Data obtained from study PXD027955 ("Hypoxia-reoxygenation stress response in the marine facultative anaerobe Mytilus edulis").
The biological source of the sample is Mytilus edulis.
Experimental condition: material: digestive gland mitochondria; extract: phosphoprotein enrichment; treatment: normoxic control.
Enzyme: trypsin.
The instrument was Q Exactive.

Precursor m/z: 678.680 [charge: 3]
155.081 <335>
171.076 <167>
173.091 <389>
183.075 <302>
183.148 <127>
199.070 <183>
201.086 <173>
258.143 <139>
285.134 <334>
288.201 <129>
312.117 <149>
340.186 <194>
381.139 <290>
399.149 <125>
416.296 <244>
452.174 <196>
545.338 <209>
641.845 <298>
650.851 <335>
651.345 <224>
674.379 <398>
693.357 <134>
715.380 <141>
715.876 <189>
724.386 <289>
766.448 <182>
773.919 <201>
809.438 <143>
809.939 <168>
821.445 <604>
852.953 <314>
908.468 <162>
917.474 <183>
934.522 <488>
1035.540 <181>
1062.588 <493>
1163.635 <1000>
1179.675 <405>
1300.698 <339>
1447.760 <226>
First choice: EAESAVFHTQLFEELRK (99%)
Modifications: none; Chemical formula: C91H140N24O29; Theoretical neutral mass: 2033.0218 Da; Backbone bonds with an ion: 12 of 16; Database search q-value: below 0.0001; Source protein: Pyruvate kinase (MEDL_53070, A0A8S3U4G4); Species: Mytilus edulis; Order taken from the database: E1-A2, Q10-L11, L15-K17
Fragment assignments: 416.296 is y3; 545.338 is y4; 674.379 is y5; 821.445 is y6; 1062.588 is y8; 1163.635 is y9; 1300.698 is y10; 650.851 is y10^2; 1447.760 is y11; 724.386 is y11^2; 773.919 is y12^2; 809.438 is y13^2; 852.953 is y14^2; 917.474 is y15^2; 201.086 is b2; 641.845 is y10-H2O^2; 715.380 is y11-H2O^2; 715.876 is y11-NH3^2; 908.468 is y15-H2O^2; 183.075 is b2-H2O; 312.117 is b3-H2O; 399.149 is b4-H2O; 173.091 is a2; 258.143 is internal SAV; 285.134 is internal FH; 809.939 is y13^2+i